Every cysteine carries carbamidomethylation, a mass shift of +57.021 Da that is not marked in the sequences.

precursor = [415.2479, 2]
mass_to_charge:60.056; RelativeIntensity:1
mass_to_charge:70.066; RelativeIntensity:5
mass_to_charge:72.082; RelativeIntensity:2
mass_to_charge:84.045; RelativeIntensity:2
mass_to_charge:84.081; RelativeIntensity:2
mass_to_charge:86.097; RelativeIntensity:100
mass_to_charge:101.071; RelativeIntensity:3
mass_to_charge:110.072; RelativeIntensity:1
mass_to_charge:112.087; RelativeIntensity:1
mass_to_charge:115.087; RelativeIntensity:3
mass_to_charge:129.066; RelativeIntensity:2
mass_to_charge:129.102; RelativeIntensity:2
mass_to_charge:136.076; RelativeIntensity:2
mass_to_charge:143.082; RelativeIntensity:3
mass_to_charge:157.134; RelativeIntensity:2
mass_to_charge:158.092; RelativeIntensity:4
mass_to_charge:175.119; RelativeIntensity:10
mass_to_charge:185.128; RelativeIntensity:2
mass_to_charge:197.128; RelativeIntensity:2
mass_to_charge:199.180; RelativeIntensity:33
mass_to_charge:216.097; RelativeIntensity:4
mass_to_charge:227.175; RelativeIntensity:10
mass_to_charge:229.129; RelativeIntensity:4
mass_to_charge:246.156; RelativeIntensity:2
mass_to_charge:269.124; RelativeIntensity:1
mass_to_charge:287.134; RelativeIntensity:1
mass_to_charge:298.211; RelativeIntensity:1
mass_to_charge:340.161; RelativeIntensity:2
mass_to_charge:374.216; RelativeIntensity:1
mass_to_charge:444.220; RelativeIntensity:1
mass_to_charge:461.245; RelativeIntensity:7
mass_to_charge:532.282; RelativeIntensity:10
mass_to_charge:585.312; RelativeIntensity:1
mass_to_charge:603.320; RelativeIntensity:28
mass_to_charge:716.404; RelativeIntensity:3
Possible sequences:
1. LLAASQAR (0.99)
PTMs: none
Elemental formula: C35H64N12O11
Theoretical neutral mass: 828.4818 Da
Mass error: -0.6 ppm
Share of listed intensity explained: 92%
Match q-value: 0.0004
Source protein: Periplakin (PPL, O60437)
Residues: 201-208
Protein's organism: Homo sapiens
Precursor neutral mass: 828.481 Da
What each peak is:
mz,ion
84.045,imm. Q-NH3
86.097,imm. L/I
101.071,imm. Q
112.087,imm. R-NH3
115.087,internal-AA-CO
143.082,internal-AA
157.134,internal-LA-CO
158.092,y1-NH3
175.119,y1
185.128,internal-LA
199.180,a2
216.097,internal-SQ
227.175,b2
229.129,y2-NH3
246.156,y2
269.124,internal-ASQ-H2O
287.134,internal-ASQ
298.211,b3
374.216,y3
444.220,y4-NH3
461.245,y4
532.282,y5
585.312,y6-H2O
603.320,y6
716.404,y7

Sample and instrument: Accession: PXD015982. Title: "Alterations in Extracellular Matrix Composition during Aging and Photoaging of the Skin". The sample under study is from Homo sapiens. Experimental condition: material: skin, inner arm (sun-protected). The sample was digested using trypsin. What were the spectra measured on? LTQ Orbitrap Velos.